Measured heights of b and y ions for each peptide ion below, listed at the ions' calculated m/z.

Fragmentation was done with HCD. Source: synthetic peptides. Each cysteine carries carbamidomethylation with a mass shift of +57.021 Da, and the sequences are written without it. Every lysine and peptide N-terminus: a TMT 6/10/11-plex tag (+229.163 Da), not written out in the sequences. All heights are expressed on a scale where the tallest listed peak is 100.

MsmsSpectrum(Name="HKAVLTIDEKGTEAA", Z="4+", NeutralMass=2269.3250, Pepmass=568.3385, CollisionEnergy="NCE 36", peakList={554.866: (100, "b6^2"), 608.383: (89, "b10^3"), 704.087: (87, "b13^3"), 504.342: (82, "b5^2"), 447.800: (75, "b4^2"), 668.921: (56, "b8^2"), 627.391: (54, "b11^3"), 661.073: (41, "b12^3"), 161.092: (32, "y2"), 398.266: (32, "b3^2"), 611.408: (18, "b7^2"), 733.443: (13, "b9^2"), 370.246: (12, "b6^3"), 362.747: (10, "b2^2"), 298.869: (8, "b4^3"), 446.283: (8, "b8^3"), 727.766: (8, "b14^3"), 336.564: (6, "b5^3"), 367.229: (5, "b1"), 805.462: (4, "y6"), 489.297: (3, "b9^3"), 265.846: (2, "b3^3")})

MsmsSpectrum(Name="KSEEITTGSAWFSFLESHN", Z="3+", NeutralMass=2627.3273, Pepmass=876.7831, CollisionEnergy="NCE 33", peakList={731.911: (100, "b10^2"), 696.393: (49, "b9^2"), 824.951: (47, "b11^2"), 942.001: (47, "b13^2"), 270.120: (40, "y2"), 466.776: (38, "b4^2"), 573.842: (38, "b6^2"), 357.152: (36, "y3"), 898.485: (35, "b12^2"), 652.877: (29, "b8^2"), 523.318: (26, "b5^2"), 624.366: (20, "b7^2"), 980.447: (18, "y8"), 833.379: (15, "y7"), 1015.535: (15, "b14^2"), 486.194: (14, "y4"), 1166.526: (13, "y9"), 746.347: (11, "y6"), 1136.599: (11, "b16^2"), 402.255: (10, "b3^2"), 599.278: (10, "y5"), 932.545: (9, "b4"), 1072.077: (9, "b15^2"), 1146.677: (7, "b6"), 1180.115: (7, "b17^2"), 1237.564: (7, "y10"), 1462.815: (6, "b10"), 1247.725: (4, "b7"), 1391.778: (4, "b9"), 133.061: (3, "y1")})

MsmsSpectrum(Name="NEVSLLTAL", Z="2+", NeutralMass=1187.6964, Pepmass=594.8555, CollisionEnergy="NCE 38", peakList={772.440: (100, "b5"), 659.356: (95, "b4"), 885.524: (30, "b6"), 572.324: (25, "b3"), 473.256: (22, "b2"), 203.139: (21, "y2"), 132.102: (16, "y1"), 986.572: (6, "b7"), 304.187: (4, "y3"), 344.213: (4, "b1")})

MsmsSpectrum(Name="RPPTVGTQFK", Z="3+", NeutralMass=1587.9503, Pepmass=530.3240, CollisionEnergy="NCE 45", peakList={376.276: (100, "y1"), 523.344: (85, "y2"), 386.271: (49, "b1"), 809.472: (29, "y5"), 651.403: (21, "y3"), 533.814: (14, "b8^2"), 341.216: (12, "b4^2"), 419.261: (10, "b6^2"), 469.785: (9, "b7^2"), 837.514: (8, "b6"), 908.540: (8, "y6"), 602.350: (7, "y9^2"), 938.562: (7, "b7"), 1066.621: (7, "b8"), 290.692: (5, "b3^2"), 681.424: (5, "b4"), 780.493: (5, "b5"), 1203.693: (5, "y9"), 193.639: (4, "b1^2"), 242.166: (4, "b2^2"), 1106.641: (4, "y8"), 390.750: (3, "b5^2"), 607.348: (3, "b9^2"), 483.324: (2, "b2"), 1009.588: (2, "y7"), 1213.689: (2, "b9")})

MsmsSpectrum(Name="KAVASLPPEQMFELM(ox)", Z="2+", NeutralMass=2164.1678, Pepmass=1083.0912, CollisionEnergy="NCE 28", peakList={1028.687: (100, "b6"), 944.026: (99, "b13^2"), 1137.495: (51, "y9"), 805.971: (41, "b11^2"), 1000.568: (38, "b14^2"), 879.505: (35, "b12^2"), 740.450: (33, "b10^2"), 279.137: (23, "y2"), 915.603: (20, "b5"), 166.053: (11, "y1"), 555.248: (10, "y4"), 828.571: (10, "b4"), 757.534: (8, "b3"), 563.373: (6, "b7^2"), 676.421: (6, "b9^2"), 587.428: (5, "b1"), 1351.835: (5, "b9"), 1479.894: (5, "b10"), 686.289: (4, "y5"), 1040.443: (4, "y8"), 1125.740: (4, "b7"), 1610.934: (4, "b11"), 658.465: (3, "b2"), 814.347: (3, "y6"), 1250.580: (2, "y10"), 1758.002: (1, "b12"), 1887.045: (1, "b13")})

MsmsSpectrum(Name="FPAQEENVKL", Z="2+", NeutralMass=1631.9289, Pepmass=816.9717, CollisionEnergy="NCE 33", peakList={377.239: (100, "b1"), 1256.705: (60, "y9"), 751.424: (30, "b9^2"), 489.360: (23, "y2"), 628.856: (19, "y9^2"), 702.471: (11, "y4"), 831.514: (10, "y5"), 960.556: (9, "y6"), 1144.584: (8, "b8"), 588.428: (7, "y3"), 673.387: (7, "b4"), 802.430: (7, "b5"), 545.328: (6, "b3"), 931.472: (6, "b6"), 1045.515: (6, "b7"), 1088.615: (5, "y7"), 1159.652: (5, "y8"), 474.291: (3, "b2"), 580.330: (1, "y8^2")})

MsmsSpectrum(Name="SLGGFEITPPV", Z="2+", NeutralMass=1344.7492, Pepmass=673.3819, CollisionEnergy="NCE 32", peakList={312.192: (100, "y3"), 1034.572: (35, "b8"), 215.139: (28, "y2"), 820.440: (23, "b6"), 933.524: (20, "b7"), 691.398: (6, "b5"), 413.239: (4, "y4"), 544.329: (4, "b4"), 430.286: (3, "b2"), 487.308: (2, "b3"), 317.202: (1, "b1")})